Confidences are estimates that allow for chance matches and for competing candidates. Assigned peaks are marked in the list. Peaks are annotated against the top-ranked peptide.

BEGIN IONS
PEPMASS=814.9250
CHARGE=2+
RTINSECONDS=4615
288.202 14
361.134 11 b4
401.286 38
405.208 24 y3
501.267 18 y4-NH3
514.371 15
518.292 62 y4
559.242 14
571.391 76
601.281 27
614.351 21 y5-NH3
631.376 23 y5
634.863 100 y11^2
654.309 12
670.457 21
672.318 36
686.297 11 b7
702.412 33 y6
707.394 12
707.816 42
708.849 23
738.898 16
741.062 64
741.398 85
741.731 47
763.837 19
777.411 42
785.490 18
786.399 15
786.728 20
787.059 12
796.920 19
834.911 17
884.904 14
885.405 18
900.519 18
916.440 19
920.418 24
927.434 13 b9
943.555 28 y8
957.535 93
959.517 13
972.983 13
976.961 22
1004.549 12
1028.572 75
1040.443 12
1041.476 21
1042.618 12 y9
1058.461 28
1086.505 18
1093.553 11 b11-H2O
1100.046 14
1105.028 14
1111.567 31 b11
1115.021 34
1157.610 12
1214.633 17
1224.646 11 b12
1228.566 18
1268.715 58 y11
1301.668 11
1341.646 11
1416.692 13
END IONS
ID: DTGSPEVQIAILTER
Reliability: high, 99%
Modified residues: none
Chemical formula: C69H117N19O26
Error: -3.8 ppm
Matched intensity: 27%
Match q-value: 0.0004
Precursor neutral mass: 1627.835 Da

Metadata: Digest: trypsin. Spectra from LTQ Orbitrap Velos, fragmentation method CID.